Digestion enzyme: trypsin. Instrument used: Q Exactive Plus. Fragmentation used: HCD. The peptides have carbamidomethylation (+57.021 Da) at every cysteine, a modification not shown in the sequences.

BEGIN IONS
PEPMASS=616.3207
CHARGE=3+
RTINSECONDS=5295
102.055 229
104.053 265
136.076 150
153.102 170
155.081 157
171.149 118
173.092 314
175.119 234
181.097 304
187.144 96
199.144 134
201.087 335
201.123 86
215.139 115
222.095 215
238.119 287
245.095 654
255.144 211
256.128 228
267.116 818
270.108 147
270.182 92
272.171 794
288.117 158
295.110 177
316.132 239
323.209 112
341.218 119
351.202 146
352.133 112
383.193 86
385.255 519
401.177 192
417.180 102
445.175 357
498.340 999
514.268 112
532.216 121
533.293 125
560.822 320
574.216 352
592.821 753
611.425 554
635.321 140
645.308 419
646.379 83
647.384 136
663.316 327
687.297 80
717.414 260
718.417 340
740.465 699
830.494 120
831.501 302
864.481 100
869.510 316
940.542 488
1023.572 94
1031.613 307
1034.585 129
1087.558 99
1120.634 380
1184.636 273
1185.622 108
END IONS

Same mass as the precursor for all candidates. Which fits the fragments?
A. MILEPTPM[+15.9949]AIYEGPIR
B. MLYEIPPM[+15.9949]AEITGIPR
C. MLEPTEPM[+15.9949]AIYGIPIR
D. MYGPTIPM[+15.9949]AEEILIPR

The answer is MYGPTIPM[+15.9949]AEEILIPR, option D. How many b and y ions does each candidate match? 2 for A, 3 for B, 5 for C and 13 for D.

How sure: 99%
Peak annotations:
102.06 E immonium
104.05 M immonium
136.08 Y immonium
155.08 internal GP
175.12 y1
187.14 internal TI-CO
215.14 internal TI
238.12 internal GPT-H2O
245.10 internal PM[+15.9949]
255.14 y2-NH3
256.13 internal GPT
267.12 a2
272.17 y2
295.11 b2
316.13 internal PM[+15.9949]A
352.13 b3
385.26 y3
445.18 internal PM[+15.9949]AE
498.34 y4
560.82 y10-CH4SO^2
574.22 internal PM[+15.9949]AEE
592.82 y10^2
611.43 y5
635.32 a6
645.31 b6-H2O
663.32 b6
687.30 internal PM[+15.9949]AEEI
740.47 y6
869.51 y7
940.54 y8
1120.63 y10-CH4SO
1184.64 y10
Looks chimeric with: AESLLALADSLK (2+, m/z 615.85): b2 201.09, b3 288.12, y5 533.29, y6 646.38, y7 717.41, y8 830.49